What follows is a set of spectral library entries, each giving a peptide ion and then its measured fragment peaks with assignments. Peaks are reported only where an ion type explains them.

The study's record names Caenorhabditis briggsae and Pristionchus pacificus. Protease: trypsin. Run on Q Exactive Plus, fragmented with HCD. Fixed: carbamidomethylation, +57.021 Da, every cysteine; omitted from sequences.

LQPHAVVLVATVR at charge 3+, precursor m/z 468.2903
110.072 | 13 imm(H) / 175.119 | 31 y1 / 225.123 | 12 b2-NH3 / 242.150 | 29 b2 / 306.156 | 11 PHA internal
323.687 | 15 b6^2 / 373.222 | 9 b7^2 / 375.235 | 30 y3 / 405.226 | 16 PHAV internal / 446.273 | 100 y4
504.292 | 18 PHAVV internal / 532.833 | 17 y10^2 / 545.344 | 68 y5 / 547.294 | 12 b5 / 581.358 | 21 y11^2
617.376 | 12 PHAVVL internal / 646.366 | 25 b6 / 745.436 | 40 b7 / 757.494 | 18 y7 / 856.558 | 9 y8
858.521 | 22 b8 / 927.597 | 22 y9
Chance of being right: 99%